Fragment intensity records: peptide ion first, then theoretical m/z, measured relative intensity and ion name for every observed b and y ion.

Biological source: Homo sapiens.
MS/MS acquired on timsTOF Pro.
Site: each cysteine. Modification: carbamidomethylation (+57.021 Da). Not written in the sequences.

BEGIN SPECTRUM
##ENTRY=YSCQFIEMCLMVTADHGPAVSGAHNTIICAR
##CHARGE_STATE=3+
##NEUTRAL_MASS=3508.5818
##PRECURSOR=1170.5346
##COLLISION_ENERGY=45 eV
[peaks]
974.476 100 "y19++",
1291.608 85 "y24++",
1412.672 77 "y26++",
1298.663 76 "y12",
1024.010 66 "y20++",
1089.531 64 "y21++",
406.187 61 "y3",
492.756 61 "y8++",
686.260 61 "b5",
539.192 60 "b4",
1226.088 59 "y23++",
799.344 41 "b6",
1486.206 41 "y27++",
1523.775 39 "y15",
1219.458 36 "b9",
847.445 31 "y7",
928.387 24 "b7"
END SPECTRUM

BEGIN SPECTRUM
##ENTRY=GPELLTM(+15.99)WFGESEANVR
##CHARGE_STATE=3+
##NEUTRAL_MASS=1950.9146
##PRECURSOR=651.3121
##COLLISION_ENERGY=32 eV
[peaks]
861.406 100 "y8",
459.267 67 "y4",
588.310 66 "y5",
804.385 57 "y7",
388.230 55 "y3",
675.342 43 "y6",
510.292 36 "b5",
611.340 18 "b6",
944.455 16 "b8",
397.208 4 "b4"
END SPECTRUM

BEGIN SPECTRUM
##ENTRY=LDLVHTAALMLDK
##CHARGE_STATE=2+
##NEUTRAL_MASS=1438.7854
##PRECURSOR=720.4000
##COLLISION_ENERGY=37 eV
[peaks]
679.377 100 "b6",
342.202 97 "b3",
821.452 93 "b8",
862.470 92 "y8",
761.423 88 "y7",
375.224 85 "y3",
934.536 84 "b9",
506.264 65 "y4",
999.529 60 "y9",
578.330 43 "b5",
1065.576 40 "b10",
619.348 38 "y5",
1098.598 35 "y10"
END SPECTRUM

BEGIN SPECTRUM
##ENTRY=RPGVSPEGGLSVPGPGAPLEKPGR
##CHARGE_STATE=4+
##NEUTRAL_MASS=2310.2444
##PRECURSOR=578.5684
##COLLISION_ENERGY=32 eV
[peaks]
511.293 100 "y10++",
390.704 94 "b8++",
588.330 91 "y12++",
796.468 84 "y7",
497.283 76 "b5",
568.807 71 "b12++",
586.331 69 "y5",
951.508 66 "y20++",
1078.600 63 "y11",
780.400 62 "b8",
699.415 60 "y6",
723.378 56 "b7",
924.526 53 "y9",
837.421 47 "b9",
1021.579 26 "y10",
1136.606 18 "b12",
867.505 17 "y8"
END SPECTRUM